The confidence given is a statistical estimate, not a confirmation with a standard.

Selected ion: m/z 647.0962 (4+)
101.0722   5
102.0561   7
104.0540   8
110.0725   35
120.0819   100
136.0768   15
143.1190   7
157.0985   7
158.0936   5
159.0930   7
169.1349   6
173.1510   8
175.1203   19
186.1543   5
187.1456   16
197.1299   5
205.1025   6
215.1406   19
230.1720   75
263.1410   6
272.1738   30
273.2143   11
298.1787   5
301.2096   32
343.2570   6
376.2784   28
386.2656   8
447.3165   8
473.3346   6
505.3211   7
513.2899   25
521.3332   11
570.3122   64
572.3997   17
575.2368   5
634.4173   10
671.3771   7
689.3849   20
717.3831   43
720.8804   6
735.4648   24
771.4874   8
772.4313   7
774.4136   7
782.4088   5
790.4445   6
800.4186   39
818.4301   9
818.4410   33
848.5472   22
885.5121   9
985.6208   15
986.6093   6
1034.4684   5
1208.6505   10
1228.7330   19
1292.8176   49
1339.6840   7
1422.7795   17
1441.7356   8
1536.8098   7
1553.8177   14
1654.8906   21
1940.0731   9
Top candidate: [TMT6plex]-APDGFTLTMGENHHLYK[TMT6plex]PV
Reliability: very high
Modified residues: a TMT 6/10/11-plex tag on the N-terminus and a TMT 6/10/11-plex tag on K17
Elemental formula: C112[13C]8H183N27[15N]2O32S
Calculated mass: 2584.3514 Da
Precursor mass error: +1.7 ppm
Bond coverage: 11 of 18
Specificity: one end was not made by the enzyme
Order taken from the database: P2-D3, L7-T8, G10-H14, P18-V19
Peaks accounted for: 215.1406 (y(2)) | 572.3997 (y(3)) | 735.4648 (y(4)) | 848.5472 (y(5)) | 1422.7795 (y(10)) | 1553.8177 (y(11)) | 301.2096 (b(1)) | 513.2899 (b(3)) | 570.3122 (b(4)) | 717.3831 (b(5)) | 818.4301 (b(6)) | 197.1299 (y(2)-H2O) | 800.4186 (b(6)-H2O) | 273.2143 (a(1)) | 689.3849 (a(5)) | 521.3332 (YK[TMT6plex] internal) | 634.4173 (LYK[TMT6plex] internal) | 102.0561 (imm. E) | 104.0540 (imm. M) | 110.0725 (imm. H) | 120.0819 (imm. F) | 136.0768 (imm. Y) | 230.1720 (tag ion)

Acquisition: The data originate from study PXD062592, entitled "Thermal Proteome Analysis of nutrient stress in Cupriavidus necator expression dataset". Species: Cupriavidus necator H16. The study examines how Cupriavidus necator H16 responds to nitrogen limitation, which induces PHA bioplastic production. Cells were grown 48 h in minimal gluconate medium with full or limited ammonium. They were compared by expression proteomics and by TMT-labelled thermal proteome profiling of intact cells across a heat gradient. Sample details: strain: H16; material: cells. The proteins had been digested by trypsin. MS instrument: Q Exactive. Processing: isotope clusters collapsed and converted to charge 1; other peaks left as measured.